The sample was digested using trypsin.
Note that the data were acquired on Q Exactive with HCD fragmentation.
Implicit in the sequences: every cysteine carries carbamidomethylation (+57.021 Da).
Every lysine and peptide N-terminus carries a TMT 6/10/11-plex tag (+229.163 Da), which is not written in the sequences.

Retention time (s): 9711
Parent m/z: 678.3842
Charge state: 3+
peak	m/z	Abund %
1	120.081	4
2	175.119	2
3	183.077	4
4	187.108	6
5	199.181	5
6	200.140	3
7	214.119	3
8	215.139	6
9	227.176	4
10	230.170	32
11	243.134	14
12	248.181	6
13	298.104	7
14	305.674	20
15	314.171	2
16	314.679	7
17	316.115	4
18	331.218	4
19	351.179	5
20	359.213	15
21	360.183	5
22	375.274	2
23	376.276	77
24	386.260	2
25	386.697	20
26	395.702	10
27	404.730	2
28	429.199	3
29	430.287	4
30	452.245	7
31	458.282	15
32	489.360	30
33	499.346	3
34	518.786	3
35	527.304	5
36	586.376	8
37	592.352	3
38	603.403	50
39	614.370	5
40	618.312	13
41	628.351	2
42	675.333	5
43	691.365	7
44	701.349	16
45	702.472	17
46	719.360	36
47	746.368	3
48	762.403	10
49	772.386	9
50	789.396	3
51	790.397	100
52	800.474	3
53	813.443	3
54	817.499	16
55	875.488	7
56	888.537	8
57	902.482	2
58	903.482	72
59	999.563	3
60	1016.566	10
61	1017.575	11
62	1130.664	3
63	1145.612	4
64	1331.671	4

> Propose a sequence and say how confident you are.
EVCTALLEADVNIK
Probability correct: 99%

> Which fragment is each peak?
y_1+ at 376.28, y_2+ at 489.36, y_3+ at 603.40, y_4+ at 702.47, y_5+ at 817.50, y_6+ at 888.54, y_7+ at 1017.58, y_8+ at 1130.66, b_1+ at 359.21, b_2+ at 458.28, b_3+ at 618.31, b_4+ at 719.36, b_5+ at 790.40, b_6+ at 903.48, b_7+ at 1016.57, b_8+ at 1145.61, b_10+ at 1331.67, y_3-NH3+ at 586.38, y_5-NH3+ at 800.47, y_7-H2O+ at 999.56, b_4-H2O+ at 701.35, b_5-H2O+ at 772.39, a_1+ at 331.22, a_2+ at 430.29, a_4+ at 691.37, a_5+ at 762.40, a_6+ at 875.49, LL-CO internal at 199.18, VN internal at 214.12, LE-CO internal at 215.14, LL internal at 227.18, LE internal at 243.13, EAD-H2O internal at 298.10, LEA internal at 314.17, EAD internal at 316.12, LEAD internal at 429.20, intact tag at 230.17

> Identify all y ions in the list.
y1, y2, y3, y4, y5, y6, y7 and y8.

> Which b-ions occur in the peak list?
b1, b2, b3, b4, b5, b6, b7, b8 and b10.